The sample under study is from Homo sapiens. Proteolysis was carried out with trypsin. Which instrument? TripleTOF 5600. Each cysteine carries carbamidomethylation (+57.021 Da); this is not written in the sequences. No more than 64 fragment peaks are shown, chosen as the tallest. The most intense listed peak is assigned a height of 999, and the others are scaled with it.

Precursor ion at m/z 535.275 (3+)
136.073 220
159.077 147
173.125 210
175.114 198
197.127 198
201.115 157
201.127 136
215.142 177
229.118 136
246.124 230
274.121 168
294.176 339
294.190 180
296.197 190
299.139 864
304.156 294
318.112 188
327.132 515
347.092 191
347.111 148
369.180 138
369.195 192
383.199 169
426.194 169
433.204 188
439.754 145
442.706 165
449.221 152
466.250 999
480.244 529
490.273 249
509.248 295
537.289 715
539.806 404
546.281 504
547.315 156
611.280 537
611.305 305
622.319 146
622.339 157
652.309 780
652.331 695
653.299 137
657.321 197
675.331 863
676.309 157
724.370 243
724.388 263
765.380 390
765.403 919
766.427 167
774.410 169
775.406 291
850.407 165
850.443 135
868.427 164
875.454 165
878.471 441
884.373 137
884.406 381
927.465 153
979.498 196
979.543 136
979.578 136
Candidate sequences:
  TVQIEASTVEIEER - 0.90
Mods: none
Elemental formula: C67H114N18O27
Calculated monoisotopic mass: 1602.8101 Da
Share of listed intensity explained: 15%
Bond coverage: 7 of 13
Protein's organism: Homo sapiens
Precursor neutral mass: 1602.803 Da
Residues the ladder does not order: T1-V2, Q3-S7, E13-R14
Ion assignments: 675.331 [y(5)] | 546.281 [y(4)] | 304.156 [y(2)] | 173.125 [a(2)] | 657.321 [y(5)-H2O] | 433.204 [y(3)] | 774.410 [y(6)] | 875.454 [y(7)] | 201.127 [b(2)]